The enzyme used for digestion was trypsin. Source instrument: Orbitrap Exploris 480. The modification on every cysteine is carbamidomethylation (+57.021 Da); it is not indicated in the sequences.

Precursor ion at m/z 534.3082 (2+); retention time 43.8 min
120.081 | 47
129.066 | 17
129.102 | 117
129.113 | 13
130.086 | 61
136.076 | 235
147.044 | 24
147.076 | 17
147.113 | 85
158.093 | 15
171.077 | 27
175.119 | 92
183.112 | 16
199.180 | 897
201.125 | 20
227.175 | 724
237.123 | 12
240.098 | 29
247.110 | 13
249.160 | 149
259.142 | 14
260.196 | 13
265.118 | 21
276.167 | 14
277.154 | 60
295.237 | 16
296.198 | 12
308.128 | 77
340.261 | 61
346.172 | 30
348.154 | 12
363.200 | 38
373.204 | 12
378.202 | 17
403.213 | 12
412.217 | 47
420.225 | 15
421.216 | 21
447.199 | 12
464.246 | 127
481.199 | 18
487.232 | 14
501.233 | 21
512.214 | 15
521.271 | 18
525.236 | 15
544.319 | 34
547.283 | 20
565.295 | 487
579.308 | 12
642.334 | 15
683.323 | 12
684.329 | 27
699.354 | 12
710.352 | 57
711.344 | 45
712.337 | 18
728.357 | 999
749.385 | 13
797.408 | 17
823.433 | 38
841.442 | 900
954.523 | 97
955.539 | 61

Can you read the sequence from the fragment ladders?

Neutral precursor mass: 1066.602 Da, from m/z 534.3082 at charge 2+.

y ladder, read from the C-terminal end, beginning with water plus a proton (19.018):
y1 175.119: +156.101 = R
y2 276.167: +101.048 = T
y3 363.200: +87.033 = S
y4 464.246: +101.046 = T
y5 565.295: +101.049 = T
y6 728.357: +163.062 = Y
y7 841.442: +113.085 = L/I
y8 954.523: +113.081 = L/I
Beyond the last y ion, up to the whole peptide (MH+): 113.09 = L/I

b ladder from the N-terminus, baseline proton = 1.007:
b2 227.175: +226.168 = a mass that would fit L/I + L/I
b3 340.261: +113.086 = L/I

Record: peptide LLIYTTSTR, matched; mass 1066.602 Da, calculated. Telling L from I takes more than these masses.

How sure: near certain, 99%
Assignments: 728.357: y6; 841.442: y7; 199.180: a2; 227.175: b2; 565.295: y5; 136.076: Y immonium; 249.160: internal-IY-CO; 464.246: y4; 954.523: y8; 175.119: y1; 340.261: b3; 277.154: internal-IY; 710.352: y6-H2O; 412.217: y7-H2O^2; 363.200: y3; 823.433: y7-H2O; 346.172: y3-NH3; 265.118: internal-YT; 547.283: y5-H2O; 378.202: internal-IYT; 158.093: y1-NH3; 276.167: y2; 259.142: y2-NH3; 129.113: R immonium; 247.110: internal-YT-H2O; 237.123: internal-YT-CO